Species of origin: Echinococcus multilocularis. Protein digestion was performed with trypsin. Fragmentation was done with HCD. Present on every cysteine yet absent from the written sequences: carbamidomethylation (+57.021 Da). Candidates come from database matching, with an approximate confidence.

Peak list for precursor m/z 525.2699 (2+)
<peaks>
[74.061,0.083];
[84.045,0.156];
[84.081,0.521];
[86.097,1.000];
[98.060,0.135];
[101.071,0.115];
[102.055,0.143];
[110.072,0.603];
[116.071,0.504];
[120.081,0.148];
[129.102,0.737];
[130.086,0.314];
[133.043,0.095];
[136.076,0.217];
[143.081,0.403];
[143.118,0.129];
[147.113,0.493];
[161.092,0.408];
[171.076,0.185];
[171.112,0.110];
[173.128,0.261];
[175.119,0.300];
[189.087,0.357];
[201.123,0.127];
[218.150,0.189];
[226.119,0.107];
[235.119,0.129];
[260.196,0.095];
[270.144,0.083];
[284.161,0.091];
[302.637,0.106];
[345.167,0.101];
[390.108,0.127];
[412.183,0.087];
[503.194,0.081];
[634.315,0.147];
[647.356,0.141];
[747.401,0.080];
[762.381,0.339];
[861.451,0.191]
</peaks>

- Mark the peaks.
  147.113	y1 +K
260.196	y2 +L
647.356	y5 +NCL
762.381	y6 +D
861.451	y7 +V
189.087	b2 +ST
129.102	y1-H2O
130.086	y1-NH3
171.076	b2-H2O
270.144	b3-H2O
161.092	a2
390.108	int. DNC
503.194	int. DNCL
74.061	imm. T
84.081	imm. K-NH3
86.097	imm. L/I
133.043	imm. C(cam)

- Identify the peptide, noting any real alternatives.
  STVDNCLLK - confident, 99%

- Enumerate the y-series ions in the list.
  y1, y2, y5, y6 and y7.

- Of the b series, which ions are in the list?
  b2.